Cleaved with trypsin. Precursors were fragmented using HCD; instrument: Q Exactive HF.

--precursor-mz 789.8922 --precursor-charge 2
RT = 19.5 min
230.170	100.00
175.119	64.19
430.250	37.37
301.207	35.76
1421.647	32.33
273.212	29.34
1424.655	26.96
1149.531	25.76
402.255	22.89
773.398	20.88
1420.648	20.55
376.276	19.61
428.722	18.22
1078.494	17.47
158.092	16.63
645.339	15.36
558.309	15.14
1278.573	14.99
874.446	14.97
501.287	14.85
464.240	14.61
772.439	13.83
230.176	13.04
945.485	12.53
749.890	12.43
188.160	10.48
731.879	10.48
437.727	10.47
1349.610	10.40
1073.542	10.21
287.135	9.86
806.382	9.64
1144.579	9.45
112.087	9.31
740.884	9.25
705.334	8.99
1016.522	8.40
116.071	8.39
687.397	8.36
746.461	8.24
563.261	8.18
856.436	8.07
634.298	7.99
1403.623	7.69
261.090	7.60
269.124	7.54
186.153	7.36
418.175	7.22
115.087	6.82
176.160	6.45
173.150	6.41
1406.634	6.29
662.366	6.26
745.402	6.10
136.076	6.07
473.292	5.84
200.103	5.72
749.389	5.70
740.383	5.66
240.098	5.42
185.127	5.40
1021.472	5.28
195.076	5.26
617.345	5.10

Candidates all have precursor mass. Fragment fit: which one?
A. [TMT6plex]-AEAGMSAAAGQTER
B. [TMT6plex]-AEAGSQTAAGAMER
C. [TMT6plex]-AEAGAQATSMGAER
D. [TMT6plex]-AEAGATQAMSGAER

[TMT6plex]-AEAGSQTAAGAMER, listed as B.

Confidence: 99%
Peaks accounted for: 230.170 (whole tag), 175.119 (y1), 430.250 (b2), 301.207 (b1), 273.212 (a1), 1149.531 (y12), 402.255 (a2), 773.398 (b6), 1078.494 (y11), 158.092 (y1-NH3), 645.339 (b5), 558.309 (b4), 1278.573 (y13), 874.446 (b7), 501.287 (b3), 945.485 (b8), 1073.542 (b10), 287.135 (y2-NH3), 806.382 (y8), 1144.579 (b11), 112.087 (imm. R-NH3), 705.334 (y7), 1016.522 (b9), 563.261 (y5), 856.436 (b7-H2O), 634.298 (y6), 261.090 (int(ME)), 418.175 (y3-NH3), 745.402 (a6), 473.292 (a3), 200.103 (int(AAG)), 1021.472 (y10), 617.345 (a5)